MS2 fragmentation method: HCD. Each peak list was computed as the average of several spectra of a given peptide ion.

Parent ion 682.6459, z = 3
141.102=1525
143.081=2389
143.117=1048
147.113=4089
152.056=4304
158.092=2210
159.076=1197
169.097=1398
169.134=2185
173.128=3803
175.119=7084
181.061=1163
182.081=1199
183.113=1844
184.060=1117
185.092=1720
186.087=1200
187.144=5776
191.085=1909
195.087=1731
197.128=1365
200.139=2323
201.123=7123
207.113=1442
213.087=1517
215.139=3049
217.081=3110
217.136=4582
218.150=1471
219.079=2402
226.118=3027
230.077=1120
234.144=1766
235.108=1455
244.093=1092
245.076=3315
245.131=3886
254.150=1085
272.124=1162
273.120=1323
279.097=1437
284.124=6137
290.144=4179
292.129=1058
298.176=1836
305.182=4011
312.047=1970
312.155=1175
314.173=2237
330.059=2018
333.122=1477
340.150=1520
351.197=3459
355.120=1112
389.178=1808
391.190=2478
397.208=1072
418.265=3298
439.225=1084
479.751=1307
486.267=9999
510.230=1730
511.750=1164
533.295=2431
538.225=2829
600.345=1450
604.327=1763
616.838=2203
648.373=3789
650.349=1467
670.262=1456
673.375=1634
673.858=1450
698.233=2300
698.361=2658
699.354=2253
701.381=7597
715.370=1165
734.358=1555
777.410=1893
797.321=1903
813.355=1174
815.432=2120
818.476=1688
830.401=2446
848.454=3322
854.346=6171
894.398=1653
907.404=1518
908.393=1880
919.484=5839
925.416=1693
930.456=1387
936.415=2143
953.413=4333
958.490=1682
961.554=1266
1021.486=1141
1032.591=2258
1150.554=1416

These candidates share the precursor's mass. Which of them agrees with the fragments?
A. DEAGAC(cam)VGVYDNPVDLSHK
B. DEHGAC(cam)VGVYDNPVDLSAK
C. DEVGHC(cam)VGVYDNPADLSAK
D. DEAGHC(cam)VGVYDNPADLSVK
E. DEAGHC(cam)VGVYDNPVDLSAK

DEVGHC(cam)VGVYDNPADLSAK, choice C.

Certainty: almost certain, 99%
What each peak is: 147.113 [y1]; 218.150 [y2]; 305.182 [y3]; 418.265 [y4]; 533.295 [y5]; 604.327 [y6]; 701.381 [y7]; 351.197 [y7(2+)]; 815.432 [y8]; 930.456 [y9]; 245.076 [b2]; 538.225 [b5]; 797.321 [b7]; 854.346 [b8]; 953.413 [b9]; 200.139 [y2-H2O]; 201.123 [y2-NH3]; 217.081 [a2]; 510.230 [a5]; 925.416 [a9]; 284.124 [PAD internal]; 355.120 [GHC(cam) internal]; 397.208 [PADL internal]